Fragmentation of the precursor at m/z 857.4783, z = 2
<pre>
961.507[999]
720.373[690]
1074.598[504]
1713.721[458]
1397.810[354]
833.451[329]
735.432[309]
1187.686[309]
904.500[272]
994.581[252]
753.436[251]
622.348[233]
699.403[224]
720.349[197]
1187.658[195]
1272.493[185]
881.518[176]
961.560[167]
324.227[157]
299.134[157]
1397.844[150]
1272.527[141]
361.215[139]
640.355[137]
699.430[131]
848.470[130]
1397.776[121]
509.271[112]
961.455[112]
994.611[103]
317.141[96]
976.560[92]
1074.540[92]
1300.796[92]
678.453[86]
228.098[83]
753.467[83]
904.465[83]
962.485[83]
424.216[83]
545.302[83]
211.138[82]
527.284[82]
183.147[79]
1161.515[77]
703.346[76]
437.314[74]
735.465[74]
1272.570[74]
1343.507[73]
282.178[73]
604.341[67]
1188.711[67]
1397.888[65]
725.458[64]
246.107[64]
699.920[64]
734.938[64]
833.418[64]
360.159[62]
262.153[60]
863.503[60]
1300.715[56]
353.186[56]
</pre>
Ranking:
1) SGTAPILLGALPFDVSR, probability 99%
PTMs: none | Elemental formula: C78H128N20O23 | Monoisotopic mass: 1712.9461 Da | Precursor mass error: -2.4 ppm | Intensity explained: 66% | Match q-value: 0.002 | Observed mass: 1712.942 Da | Stretches of unproven order: S1-T3, P12-D14, S16-R17
Matched peaks:
<pre>
961.507[999] y9
720.373[690] y6
1074.598[504] y10
1713.721[458] ?
1397.810[354] y13
833.451[329] y7
735.432[309] b8-H2O
1187.686[309] y11
904.500[272] y8
994.581[252] b11
753.436[251] b8
622.348[233] b7-H2O
699.403[224] y13++
720.349[197] ?
1187.658[195] ?
1272.493[185] ?
881.518[176] b10
961.560[167] ?
324.227[157] internal PIL
299.134[157] b4-H2O
1397.844[150] ?
1272.527[141] ?
361.215[139] y3
640.355[137] b7
699.430[131] ?
848.470[130] prec-H2O++
1397.776[121] ?
509.271[112] b6-H2O
961.455[112] ?
994.611[103] ?
317.141[96] b4
976.560[92] b11-H2O
1074.540[92] ?
1300.796[92] y12
678.453[86] ?
228.098[83] b3-H2O
753.467[83] ?
904.465[83] ?
962.485[83] ?
424.216[83] ?
545.302[83] ?
211.138[82] ?
527.284[82] b6
183.147[79] ?
1161.515[77] ?
703.346[76] y6-NH3
437.314[74] internal PILL
735.465[74] ?
1272.570[74] ?
1343.507[73] ?
282.178[73] internal API
604.341[67] ?
1188.711[67] ?
1397.888[65] ?
725.458[64] a8
246.107[64] b3
699.920[64] ?
734.938[64] y14++
833.418[64] ?
360.159[62] internal PFD
262.153[60] y2
863.503[60] b10-H2O
1300.715[56] ?
353.186[56] ?
</pre>

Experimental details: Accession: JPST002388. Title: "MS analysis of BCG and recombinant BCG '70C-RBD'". Sample conditions: organism: Mycobacterium bovis BCG; medium: Sauton medium; extract: SDS-PAGE gel band, in-gel trypsin digest. Proteins were subjected to digestion with trypsin. Recorded on TripleTOF 5600.